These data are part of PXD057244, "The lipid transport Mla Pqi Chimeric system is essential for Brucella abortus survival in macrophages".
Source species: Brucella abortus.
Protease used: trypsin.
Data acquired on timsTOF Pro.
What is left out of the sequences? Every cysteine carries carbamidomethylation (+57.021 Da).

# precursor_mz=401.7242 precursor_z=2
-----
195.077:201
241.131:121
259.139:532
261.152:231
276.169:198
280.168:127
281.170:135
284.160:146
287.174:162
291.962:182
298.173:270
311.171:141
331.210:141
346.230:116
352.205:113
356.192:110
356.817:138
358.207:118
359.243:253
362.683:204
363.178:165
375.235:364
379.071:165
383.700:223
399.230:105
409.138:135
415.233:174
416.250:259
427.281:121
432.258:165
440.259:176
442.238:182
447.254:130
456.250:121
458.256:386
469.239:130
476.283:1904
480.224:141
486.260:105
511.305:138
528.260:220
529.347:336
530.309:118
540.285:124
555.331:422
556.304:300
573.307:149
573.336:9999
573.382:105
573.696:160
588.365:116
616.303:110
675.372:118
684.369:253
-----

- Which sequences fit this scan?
  TQPTVTR
Estimated probability: 99%

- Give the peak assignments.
  276.17,y2 +TR
375.24,y3 +V
476.28,y4 +T
573.34,y5 +P
287.17,y5(2+)
259.14,y2-NH3
358.21,y3-NH3
555.33,y5-H2O
556.30,y5-NH3
684.37,y6-NH3

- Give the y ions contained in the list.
  y2, y3, y4 and y5.

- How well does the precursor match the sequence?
  The theoretical m/z is 401.7245, which gives an error of -0.8 ppm.